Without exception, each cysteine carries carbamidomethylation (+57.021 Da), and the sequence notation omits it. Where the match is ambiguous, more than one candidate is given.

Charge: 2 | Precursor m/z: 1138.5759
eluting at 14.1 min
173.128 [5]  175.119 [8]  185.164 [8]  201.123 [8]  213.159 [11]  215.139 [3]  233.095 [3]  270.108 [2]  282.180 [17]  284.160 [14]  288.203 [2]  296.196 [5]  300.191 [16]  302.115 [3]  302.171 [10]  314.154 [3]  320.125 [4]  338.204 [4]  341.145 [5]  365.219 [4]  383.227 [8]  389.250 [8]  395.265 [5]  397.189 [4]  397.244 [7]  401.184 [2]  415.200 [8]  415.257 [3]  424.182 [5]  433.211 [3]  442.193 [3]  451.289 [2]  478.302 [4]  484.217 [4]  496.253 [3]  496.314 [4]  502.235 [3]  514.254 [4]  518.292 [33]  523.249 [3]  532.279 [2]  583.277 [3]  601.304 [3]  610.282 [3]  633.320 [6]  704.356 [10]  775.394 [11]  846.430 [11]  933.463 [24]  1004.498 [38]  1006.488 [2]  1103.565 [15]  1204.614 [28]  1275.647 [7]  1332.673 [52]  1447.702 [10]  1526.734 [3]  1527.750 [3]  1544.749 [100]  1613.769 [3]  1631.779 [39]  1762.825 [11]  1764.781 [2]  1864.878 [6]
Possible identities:
- VLSLTMSPDGATVASAAADETLR	99%
Precursor error: +0.3 ppm
Share of listed intensity explained: 85%
Cleavages seen: 20 of 22
Neutral mass: 2275.137 Da
Residues the ladder does not order: V1-L2, L4-T5
Interpreted peaks:
y16: 1544.749
y14: 1332.673
y17: 1631.779
y10: 1004.498
y4: 518.292
y12: 1204.614
y9: 933.463
b3-18: 282.180
b3: 300.191
y11: 1103.565
int(SLT-18): 284.160
b2: 213.159
y7: 775.394
y18: 1762.825
y8: 846.430
y15: 1447.702
y6: 704.356
int(SLT): 302.171
y1: 175.119
a2: 185.164
int(LS): 201.123
y3: 389.250
y13: 1275.647
y5: 633.320
int(LS-28): 173.128
b4-18: 395.265
int(PDGA): 341.145
b5-18: 496.314
int(TMS): 320.125
y16-18 isotope: 1527.750
int(TMS-18): 302.115
int(SLTM): 433.211
int(LT): 215.139
y17-18: 1613.769
int(TM): 233.095
int(PDGAT): 442.193
y16-18: 1526.734
int(LSLT): 415.257
int(PDG): 270.108
y2: 288.203

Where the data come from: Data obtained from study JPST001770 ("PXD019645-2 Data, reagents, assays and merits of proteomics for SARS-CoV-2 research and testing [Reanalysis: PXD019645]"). Protease used: trypsin. Acquisition instrument: Orbitrap Fusion Lumos.